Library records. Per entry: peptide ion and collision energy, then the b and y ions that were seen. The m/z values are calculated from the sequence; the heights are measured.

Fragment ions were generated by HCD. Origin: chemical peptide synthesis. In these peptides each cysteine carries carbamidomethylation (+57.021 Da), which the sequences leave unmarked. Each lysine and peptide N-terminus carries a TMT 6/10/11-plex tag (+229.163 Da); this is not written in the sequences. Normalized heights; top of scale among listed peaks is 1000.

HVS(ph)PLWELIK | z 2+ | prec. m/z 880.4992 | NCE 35
367.229/1000 = b1
376.276/910 = y1
466.298/490 = b2
489.360/340 = y2
579.781/50 = b7++
602.444/460 = y3
731.486/350 = y4
843.433/60 = b5
917.566/330 = y5
1030.650/70 = y6
1127.703/940 = y7
1158.555/40 = b7
1294.701/30 = y8
1384.723/30 = b9

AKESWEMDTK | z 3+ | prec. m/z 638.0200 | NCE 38
301.207/110 = b1
329.736/90 = b2++
376.276/300 = y1
394.258/380 = b3++
437.774/380 = b4++
477.323/1000 = y2
530.813/290 = b5++
592.350/370 = y3
595.335/880 = b6++
658.465/40 = b2
660.855/170 = b7++
718.368/780 = b8++
723.391/440 = y4
768.892/60 = b9++
787.508/50 = b3
806.426/80 = y9++
852.433/260 = y5
874.540/60 = b4
1038.513/60 = y6
1060.619/20 = b5
1125.545/90 = y7
1189.662/40 = b6
1254.587/20 = y8
1435.729/50 = b8

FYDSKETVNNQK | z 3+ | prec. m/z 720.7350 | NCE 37
376.276/667 = y1
377.239/333 = b1
504.334/167 = y2
540.302/167 = b2
614.834/333 = b6++
618.377/333 = y3
655.329/1000 = b3
665.358/500 = b7++
714.892/167 = b8++
732.420/667 = y4
753.438/1000 = y9++
771.914/333 = b9++
810.951/167 = y10++
831.489/167 = y5
892.483/333 = y11++
932.536/167 = y6

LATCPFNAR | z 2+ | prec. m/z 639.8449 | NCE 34
175.119/480 = y1
246.156/100 = y2
343.254/710 = b1
360.199/30 = y3
414.291/380 = b2
515.339/280 = b3
604.320/240 = y5
675.370/1000 = b4
764.351/150 = y6
865.398/330 = y7
919.491/220 = b6
936.436/850 = y8
1033.534/190 = b7
1104.571/200 = b8

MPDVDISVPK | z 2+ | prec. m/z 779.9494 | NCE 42
361.211/450 = b1
376.276/140 = y1
458.263/10 = b2
473.328/1000 = y2
572.397/50 = y3
573.290/210 = b3
659.429/60 = y4
672.359/30 = b4
772.513/40 = y5
787.386/200 = b5
887.540/10 = y6
900.470/40 = b6
987.502/70 = b7
1086.570/20 = b8
1198.688/10 = y9

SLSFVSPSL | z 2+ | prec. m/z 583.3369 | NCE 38
132.102/70 = y1
219.134/320 = y2
316.187/750 = y3
317.202/130 = b1
403.219/100 = y4
430.286/160 = b2
517.318/560 = b3
649.356/60 = y6
664.387/1000 = b4
763.455/660 = b5
850.487/500 = b6
1034.572/20 = b8

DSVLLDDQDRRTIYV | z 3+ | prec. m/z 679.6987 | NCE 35
118.086/90 = y1
281.150/320 = y2
345.197/180 = b1
404.245/1000 = y6++
432.229/140 = b2
461.759/40 = y7++
525.788/910 = y8++
531.298/460 = b3
583.302/940 = y9++
640.815/20 = y10++
644.382/770 = b4
651.382/50 = y5
693.857/40 = b10++
697.357/30 = y11++
753.899/60 = y12++
757.466/140 = b5
803.433/40 = y13++
807.484/60 = y6
846.949/200 = y14++
872.493/420 = b6
987.520/290 = b7
1230.605/140 = b9

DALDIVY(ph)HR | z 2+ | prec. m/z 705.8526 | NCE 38
175.119/990 = y1
312.178/130 = y2
345.197/580 = b1
416.234/320 = b2
529.318/160 = b3
555.208/130 = y3
618.797/20 = b8++
644.345/1000 = b4
654.276/100 = y4
757.429/360 = b5
767.360/470 = y5
856.498/270 = b6
882.387/110 = y6
995.471/60 = y7
1066.508/210 = y8
1099.527/110 = b7

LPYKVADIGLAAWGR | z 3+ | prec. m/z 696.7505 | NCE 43
175.119/330 = y1
232.140/110 = y2
343.254/1000 = b1
418.220/100 = y3
440.307/30 = b2
480.818/200 = b4++
489.257/100 = y4
530.352/120 = b5++
560.294/120 = y5
565.871/70 = b6++
603.370/50 = b3
623.384/520 = b7++
673.378/50 = y6
679.926/60 = b8++
708.437/310 = b9++
730.399/190 = y7
743.441/80 = y12++
764.979/120 = b10++
800.497/100 = b11++
824.972/50 = y13++
836.016/20 = b12++
843.484/570 = y8
873.499/440 = y14++
957.566/10 = b14++
958.510/90 = y9
1029.548/150 = y10
1128.616/100 = y11
1485.874/10 = y12